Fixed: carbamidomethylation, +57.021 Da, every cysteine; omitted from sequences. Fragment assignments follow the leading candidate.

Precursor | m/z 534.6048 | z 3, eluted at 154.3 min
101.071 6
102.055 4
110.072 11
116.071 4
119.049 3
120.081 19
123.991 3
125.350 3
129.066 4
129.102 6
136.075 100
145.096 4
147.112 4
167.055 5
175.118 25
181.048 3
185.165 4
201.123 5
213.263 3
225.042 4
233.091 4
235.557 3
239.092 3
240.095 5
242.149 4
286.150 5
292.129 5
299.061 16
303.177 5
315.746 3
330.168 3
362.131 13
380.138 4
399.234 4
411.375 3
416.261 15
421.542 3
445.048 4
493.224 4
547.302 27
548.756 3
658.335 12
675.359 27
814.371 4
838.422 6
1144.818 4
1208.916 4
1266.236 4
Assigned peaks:
175.12: y1
303.18: y2
416.26: y3
547.30: y4
675.36: y5
838.42: y6
493.22: b4
286.15: y2-NH3
399.23: y3-NH3
658.34: y5-NH3
233.09: b2-H2O
362.13: b3-H2O
201.12: internal-VT
242.15: internal-LQ
292.13: internal-YQ
101.07: immonium Q
102.06: immonium E
136.08: immonium Y
Likeliest peptide: YSELVTAYQMLQR
Conf.: 99%
Other candidates: none found
Error: +0.4 ppm
Share of listed intensity explained: 65%
Residues the ladder does not order: Y1-L4, V5-A7

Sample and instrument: Derived from Homo sapiens. Experimental condition: strain: ZR-75-1; material: cultured breast cancer cells; health: breast carcinoma cell line; method: label-free LC-MS/MS, Q Exactive. The proteins had been digested by trypsin. Fragmentation type: HCD.